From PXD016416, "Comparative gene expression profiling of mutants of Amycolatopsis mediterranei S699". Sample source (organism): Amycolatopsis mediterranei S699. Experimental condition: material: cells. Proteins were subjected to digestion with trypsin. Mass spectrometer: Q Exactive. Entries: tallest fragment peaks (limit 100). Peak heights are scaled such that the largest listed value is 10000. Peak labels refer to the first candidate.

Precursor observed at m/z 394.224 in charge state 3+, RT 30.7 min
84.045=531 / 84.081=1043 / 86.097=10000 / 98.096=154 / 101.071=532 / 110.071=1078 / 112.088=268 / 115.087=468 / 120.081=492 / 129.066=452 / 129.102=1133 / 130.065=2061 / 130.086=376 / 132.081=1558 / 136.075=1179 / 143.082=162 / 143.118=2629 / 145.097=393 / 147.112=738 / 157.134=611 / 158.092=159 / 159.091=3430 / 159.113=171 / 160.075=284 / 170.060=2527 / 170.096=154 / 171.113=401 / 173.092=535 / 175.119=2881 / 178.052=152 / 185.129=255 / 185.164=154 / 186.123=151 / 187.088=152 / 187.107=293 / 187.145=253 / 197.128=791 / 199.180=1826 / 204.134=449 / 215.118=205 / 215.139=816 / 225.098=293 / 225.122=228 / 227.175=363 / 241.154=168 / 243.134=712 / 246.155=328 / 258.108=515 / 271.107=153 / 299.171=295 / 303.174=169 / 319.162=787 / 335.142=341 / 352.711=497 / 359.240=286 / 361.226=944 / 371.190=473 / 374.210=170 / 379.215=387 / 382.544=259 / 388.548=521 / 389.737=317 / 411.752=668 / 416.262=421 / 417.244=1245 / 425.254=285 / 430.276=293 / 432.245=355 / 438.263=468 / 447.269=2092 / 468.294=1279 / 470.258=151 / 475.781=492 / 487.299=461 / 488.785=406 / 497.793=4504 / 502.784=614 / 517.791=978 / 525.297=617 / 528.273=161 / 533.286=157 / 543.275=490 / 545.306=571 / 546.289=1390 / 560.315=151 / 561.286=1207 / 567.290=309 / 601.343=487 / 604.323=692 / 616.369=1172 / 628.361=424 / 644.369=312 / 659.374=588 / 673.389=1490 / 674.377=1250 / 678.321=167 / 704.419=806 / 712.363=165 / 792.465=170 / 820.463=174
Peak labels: 175.119 y1 +R | 186.123 y3++ +PV | 468.294 y4 +P | 361.226 y6++ +PR | 411.752 y7++ +T | 447.269 y8++ +A | 497.793 y9++ +T | 158.092 y1-NH3 | 704.419 y6-NH3 | 352.711 y6-NH3++ | 438.263 y8-H2O++ | 488.785 y9-H2O++ | 388.548 prec-NH3+++ | 371.190 int TATP | 112.088 imm(R-NH3) | 159.091 imm(W)
ID: WTATPRPPVR
Confidence: 99%
Calculated mass: 1179.6513 Da | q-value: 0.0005 | Protein match: NADH-dependent dihydrogenase (RAM_03135, A0A9R0U614) | Precursor neutral mass: 1179.650 Da